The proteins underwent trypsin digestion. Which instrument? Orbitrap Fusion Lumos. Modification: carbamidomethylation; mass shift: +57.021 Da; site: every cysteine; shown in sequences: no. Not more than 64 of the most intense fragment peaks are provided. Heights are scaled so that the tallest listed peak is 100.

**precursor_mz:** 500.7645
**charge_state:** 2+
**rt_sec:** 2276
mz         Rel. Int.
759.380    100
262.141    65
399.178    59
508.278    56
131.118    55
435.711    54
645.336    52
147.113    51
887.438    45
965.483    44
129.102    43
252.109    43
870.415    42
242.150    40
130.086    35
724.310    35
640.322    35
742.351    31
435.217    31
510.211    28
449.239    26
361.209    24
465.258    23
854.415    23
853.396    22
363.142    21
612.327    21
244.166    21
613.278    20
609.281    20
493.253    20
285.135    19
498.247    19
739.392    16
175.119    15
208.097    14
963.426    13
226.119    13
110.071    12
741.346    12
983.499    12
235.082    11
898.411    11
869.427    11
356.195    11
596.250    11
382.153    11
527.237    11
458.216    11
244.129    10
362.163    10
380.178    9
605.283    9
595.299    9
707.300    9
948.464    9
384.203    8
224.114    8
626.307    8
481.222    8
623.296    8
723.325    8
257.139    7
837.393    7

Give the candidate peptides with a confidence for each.
LQNHFVDK
Probability: 0.99

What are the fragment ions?
147.113 y1; 262.141 y2; 361.209 y3; 508.278 y4; 645.336 y5; 759.380 y6; 887.438 y7; 242.150 b2; 356.195 b3; 493.253 b4; 640.322 b5; 739.392 b6; 854.415 b7; 129.102 y1-H2O; 130.086 y1-NH3; 244.129 y2-H2O; 742.351 y6-NH3; 869.427 y7-H2O; 870.415 y7-NH3; 435.217 y7-H2O^2+; 435.711 y7-NH3^2+; 623.296 b5-NH3; 837.393 b7-NH3; 465.258 a4; 612.327 a5; 224.114 internal NH-CO; 252.109 internal NH; 257.139 internal HF-CO; 285.135 internal HF; 384.203 internal HFV; 399.178 internal NHF; 498.247 internal NHFV; 527.237 internal QNHF; 110.071 imm. H

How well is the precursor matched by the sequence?
The error is +0.7 ppm relative to the theoretical m/z of 500.7642.

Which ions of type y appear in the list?
y1, y2, y3, y4, y5, y6 and y7.

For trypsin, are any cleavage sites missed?
Zero.

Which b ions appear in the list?
b2, b3, b4, b5, b6 and b7.